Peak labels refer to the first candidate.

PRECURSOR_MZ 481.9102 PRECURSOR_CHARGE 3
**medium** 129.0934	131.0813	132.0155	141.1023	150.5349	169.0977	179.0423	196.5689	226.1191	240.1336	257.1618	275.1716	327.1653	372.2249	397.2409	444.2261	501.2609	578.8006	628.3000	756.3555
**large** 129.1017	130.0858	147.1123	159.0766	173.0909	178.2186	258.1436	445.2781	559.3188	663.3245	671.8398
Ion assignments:
y1 +K	147.1123
y2 +Q	275.1716
y4 +GI	445.2781
y5 +N	559.3188
y10²⁺	578.8006
y12²⁺ +GE	671.8398
b2 +TG	159.0766
b4 +ER	444.2261
b6 +PS	628.3000
b7 +Q	756.3555
y1-H2O	129.1017
y1-NH3	130.0858
y2-H2O	257.1618
y2-NH3	258.1436
y12-NH3²⁺	663.3245
a2	131.0813
Proposed peptide: TGERPSQENGIQK
Confidence in the match: 0.99
Chemical formula: C58H98N20O23; Theoretical neutral mass: 1442.7114 Da; Intensity explained: 67%; Backbone bonds with an ion: 10 of 12; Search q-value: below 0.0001; Source protein: Oxysterol-binding protein-related protein 2 (OSBPL2, Q9H1P3); Protein's organism: Homo sapiens; Neutral mass: 1442.709 Da

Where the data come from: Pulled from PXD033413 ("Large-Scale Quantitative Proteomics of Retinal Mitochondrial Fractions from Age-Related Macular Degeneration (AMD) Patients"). The analysed material came from Homo sapiens. Experimental condition: material: retinal pigment epithelium, organelle-enriched fraction; clinical group: early AMD (Minnesota Grading System stage 2). The proteins were cleaved with trypsin. Measurements were performed with Orbitrap Fusion Lumos as the instrument.